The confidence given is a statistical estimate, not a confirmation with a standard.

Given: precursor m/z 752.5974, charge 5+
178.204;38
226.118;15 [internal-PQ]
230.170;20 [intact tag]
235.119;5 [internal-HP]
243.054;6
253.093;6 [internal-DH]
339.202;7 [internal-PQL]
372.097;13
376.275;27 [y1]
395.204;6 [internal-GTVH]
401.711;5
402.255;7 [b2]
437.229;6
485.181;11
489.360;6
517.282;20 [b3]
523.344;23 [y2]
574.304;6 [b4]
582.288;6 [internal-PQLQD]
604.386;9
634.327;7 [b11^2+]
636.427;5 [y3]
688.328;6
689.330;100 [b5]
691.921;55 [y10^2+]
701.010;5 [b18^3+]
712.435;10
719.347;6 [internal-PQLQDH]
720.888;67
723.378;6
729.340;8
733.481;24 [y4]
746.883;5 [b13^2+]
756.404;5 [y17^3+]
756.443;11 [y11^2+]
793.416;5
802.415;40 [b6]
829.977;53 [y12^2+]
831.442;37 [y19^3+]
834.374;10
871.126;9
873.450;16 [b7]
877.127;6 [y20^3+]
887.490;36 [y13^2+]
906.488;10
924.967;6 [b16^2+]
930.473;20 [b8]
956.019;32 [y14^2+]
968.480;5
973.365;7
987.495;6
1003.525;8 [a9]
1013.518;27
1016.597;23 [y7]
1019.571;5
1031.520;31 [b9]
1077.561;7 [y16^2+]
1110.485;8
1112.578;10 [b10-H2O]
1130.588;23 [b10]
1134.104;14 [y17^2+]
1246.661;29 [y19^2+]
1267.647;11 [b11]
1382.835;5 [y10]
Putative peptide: (tmt)-TADGDLAGTVHPQLQDHDFEPLRPGEPIFK(tmt) 99%
Chemical formula: C163[13C]8H262N42[15N]2O51
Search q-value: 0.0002
Source protein: N-acyl-aromatic-L-amino acid amidohydrolase (carboxylate-forming) (Acy3, Q91XE4)
Location: 233-262
Measured neutral mass: 3757.951 Da

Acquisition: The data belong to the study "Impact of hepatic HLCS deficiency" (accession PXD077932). The sample analysed here came from Mus musculus. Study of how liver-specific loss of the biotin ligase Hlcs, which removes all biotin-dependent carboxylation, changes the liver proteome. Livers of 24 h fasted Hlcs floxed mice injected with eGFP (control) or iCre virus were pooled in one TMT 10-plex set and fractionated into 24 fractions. Sample conditions: run type: fraction series; material: liver; genotype: Hlcs floxed; time: 24 h fasted; tmt mix: eGFP-injected control and iCre-injected Hlcs liver knockout; fraction: 13. The peptides result from digestion with trypsin. The measurements used Orbitrap Fusion Lumos as the mass spectrometer and HCD for fragmentation.